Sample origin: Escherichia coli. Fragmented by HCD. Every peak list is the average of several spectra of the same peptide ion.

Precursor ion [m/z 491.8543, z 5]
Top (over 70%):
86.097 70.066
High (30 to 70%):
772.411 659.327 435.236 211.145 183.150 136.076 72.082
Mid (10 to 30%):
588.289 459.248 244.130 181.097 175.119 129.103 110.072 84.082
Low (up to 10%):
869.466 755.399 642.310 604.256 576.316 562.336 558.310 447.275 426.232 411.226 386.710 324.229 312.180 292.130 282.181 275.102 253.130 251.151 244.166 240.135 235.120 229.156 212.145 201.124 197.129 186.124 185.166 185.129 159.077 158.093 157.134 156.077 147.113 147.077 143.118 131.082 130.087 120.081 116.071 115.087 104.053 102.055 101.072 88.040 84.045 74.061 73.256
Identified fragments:
* 147.113 = y1
* 74.061 = y1^2+
* 604.256 = b6
* 129.103 = y1-18
* 130.087 = y1-17
* 72.082 = imm. V
* 84.045 = imm. E-18
* 84.082 = imm. K-17
* 86.097 = imm. L/I
* 88.040 = imm. D
* 101.072 = imm. Q
* 102.055 = imm. E
* 110.072 = imm. H
Candidates, best first: {"KSADDSVSAQEKQTLIDHLNQK": "tentative"}